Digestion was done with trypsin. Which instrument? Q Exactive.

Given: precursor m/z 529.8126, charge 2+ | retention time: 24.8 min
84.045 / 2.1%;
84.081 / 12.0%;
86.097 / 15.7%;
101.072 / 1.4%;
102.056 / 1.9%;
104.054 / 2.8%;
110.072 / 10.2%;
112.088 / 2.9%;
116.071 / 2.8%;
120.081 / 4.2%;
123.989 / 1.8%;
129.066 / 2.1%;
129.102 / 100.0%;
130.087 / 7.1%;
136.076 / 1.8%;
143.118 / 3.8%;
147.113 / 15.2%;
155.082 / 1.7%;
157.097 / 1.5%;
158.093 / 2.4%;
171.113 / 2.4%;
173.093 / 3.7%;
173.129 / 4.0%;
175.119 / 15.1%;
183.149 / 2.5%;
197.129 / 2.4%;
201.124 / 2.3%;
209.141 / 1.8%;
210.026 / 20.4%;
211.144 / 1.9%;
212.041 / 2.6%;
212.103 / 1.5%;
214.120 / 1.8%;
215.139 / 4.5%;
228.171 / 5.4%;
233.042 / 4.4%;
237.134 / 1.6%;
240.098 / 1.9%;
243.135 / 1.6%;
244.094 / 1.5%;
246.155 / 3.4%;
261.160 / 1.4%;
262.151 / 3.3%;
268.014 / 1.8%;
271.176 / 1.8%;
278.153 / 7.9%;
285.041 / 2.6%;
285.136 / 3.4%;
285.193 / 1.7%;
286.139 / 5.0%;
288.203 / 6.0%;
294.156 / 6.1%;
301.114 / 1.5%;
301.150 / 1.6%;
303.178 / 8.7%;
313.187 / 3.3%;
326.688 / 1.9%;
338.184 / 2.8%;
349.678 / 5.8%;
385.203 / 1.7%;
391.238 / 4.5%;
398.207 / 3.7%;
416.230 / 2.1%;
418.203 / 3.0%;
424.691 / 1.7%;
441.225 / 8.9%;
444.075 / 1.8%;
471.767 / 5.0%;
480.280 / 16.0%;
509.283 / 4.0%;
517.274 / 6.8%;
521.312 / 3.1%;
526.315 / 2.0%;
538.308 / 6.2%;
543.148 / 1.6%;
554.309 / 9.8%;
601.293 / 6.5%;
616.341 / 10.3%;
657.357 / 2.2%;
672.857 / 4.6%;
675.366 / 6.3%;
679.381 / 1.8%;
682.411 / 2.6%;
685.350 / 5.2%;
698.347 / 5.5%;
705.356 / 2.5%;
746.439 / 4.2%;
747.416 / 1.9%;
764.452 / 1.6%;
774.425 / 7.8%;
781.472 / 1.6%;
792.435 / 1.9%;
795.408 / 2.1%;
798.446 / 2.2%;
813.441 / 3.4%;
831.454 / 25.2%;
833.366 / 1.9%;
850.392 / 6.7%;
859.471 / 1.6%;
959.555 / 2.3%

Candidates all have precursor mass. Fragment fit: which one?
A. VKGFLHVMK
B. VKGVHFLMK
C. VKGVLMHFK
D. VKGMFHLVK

Option B. Tally of matched b and y ions: 12 for A, 16 for B, 10 for C and 9 for D.

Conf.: 0.99
Peaks accounted for:
immonium K-NH3: 84.08
immonium L/I: 86.10
immonium M: 104.05
immonium H: 110.07
immonium F: 120.08
y1-H2O+: 129.10
y1-NH3+: 130.09
y1+: 147.11
b2-NH3+: 211.14
b2+: 228.17
b5++: 261.16
y2+: 278.15
b3+: 285.19
internal GVH: 294.16
y5++: 338.18
y3+: 391.24
y7++: 416.23
internal GVHF: 441.23
y8-NH3++: 471.77
y8++: 480.28
b5+: 521.31
y4+: 538.31
y5+: 675.37
b7-NH3+: 764.45
y6+: 774.43
b7+: 781.47
y7+: 831.45
y8+: 959.56